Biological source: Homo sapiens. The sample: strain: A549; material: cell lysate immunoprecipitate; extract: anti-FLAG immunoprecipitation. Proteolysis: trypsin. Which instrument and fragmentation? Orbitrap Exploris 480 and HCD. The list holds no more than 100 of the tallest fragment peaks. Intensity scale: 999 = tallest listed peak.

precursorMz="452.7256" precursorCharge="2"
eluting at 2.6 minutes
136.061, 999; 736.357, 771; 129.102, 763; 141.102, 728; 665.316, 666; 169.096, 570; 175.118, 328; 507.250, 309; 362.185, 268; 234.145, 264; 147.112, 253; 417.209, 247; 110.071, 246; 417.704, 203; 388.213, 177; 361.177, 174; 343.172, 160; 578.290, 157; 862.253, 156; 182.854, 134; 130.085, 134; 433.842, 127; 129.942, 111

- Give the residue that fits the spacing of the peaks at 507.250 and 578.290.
  The gap comes to 71.040. The residue that fits is alanine (A), residue mass 71.037.

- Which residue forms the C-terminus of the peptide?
  That is arginine (R).

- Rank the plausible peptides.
  1) APASATSGSR (0.99)

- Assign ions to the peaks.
  y_8	736.357
a_2	141.102
y_7	665.316
b_2	169.096
y_1	175.118
y_5	507.250
y_9^2	417.209
y_6	578.290

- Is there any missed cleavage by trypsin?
  No site was missed.